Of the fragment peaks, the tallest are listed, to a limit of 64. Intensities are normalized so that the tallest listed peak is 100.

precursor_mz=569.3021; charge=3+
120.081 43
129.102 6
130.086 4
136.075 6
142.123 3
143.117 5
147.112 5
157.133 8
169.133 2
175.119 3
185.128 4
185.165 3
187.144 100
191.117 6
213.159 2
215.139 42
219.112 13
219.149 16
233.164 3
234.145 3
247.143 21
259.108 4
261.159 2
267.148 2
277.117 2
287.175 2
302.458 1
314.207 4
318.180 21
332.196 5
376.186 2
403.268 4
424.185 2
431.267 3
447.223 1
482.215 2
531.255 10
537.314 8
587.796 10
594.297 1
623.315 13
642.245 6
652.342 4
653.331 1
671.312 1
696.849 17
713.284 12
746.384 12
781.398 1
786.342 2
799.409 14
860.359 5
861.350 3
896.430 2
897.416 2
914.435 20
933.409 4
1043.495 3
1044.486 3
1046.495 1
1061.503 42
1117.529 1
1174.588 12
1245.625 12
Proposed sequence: TLVFAIFDFDRFSK
Conf.: firm, 99%
Modified residues: none
Theoretical neutral mass: 1704.8875 Da
Precursor mass error: -1.8 ppm
Backbone bonds with an ion: 11 of 13
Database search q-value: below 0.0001
Order not fixed by the main ion series: T1-L2, R11-F12
Interpreted peaks: 147.112 (y1); 234.145 (y2); 537.314 (y4); 652.342 (y5); 799.409 (y6); 914.435 (y7); 1061.503 (y8); 531.255 (y8^2); 1174.588 (y9); 587.796 (y9^2); 1245.625 (y10); 623.315 (y10^2); 696.849 (y11^2); 746.384 (y12^2); 215.139 (b2); 314.207 (b3); 129.102 (y1-H2O); 130.086 (y1-NH3); 781.398 (y6-H2O); 896.430 (y7-H2O); 897.416 (y7-NH3); 1043.495 (y8-H2O); 1044.486 (y8-NH3); 187.144 (a2); 157.133 (int. AI-CO); 185.128 (int. AI); 185.165 (int. LV-CO); 191.117 (int. FA-CO); 213.159 (int. LV); 219.112 (int. FA); 219.149 (int. VF-CO); 233.164 (int. IF-CO); 247.143 (int. VF); 261.159 (int. IF); 318.180 (int. VFA); 332.196 (int. FAI); 376.186 (int. IFD); 431.267 (int. LVFA); 447.223 (int. AIFD); 120.081 (Imm-F)

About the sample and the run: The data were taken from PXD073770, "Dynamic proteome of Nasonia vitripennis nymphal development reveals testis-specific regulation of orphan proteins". This one is from Nasonia vitripennis. Enzyme used for proteolysis: trypsin. Instrument = Q Exactive HF.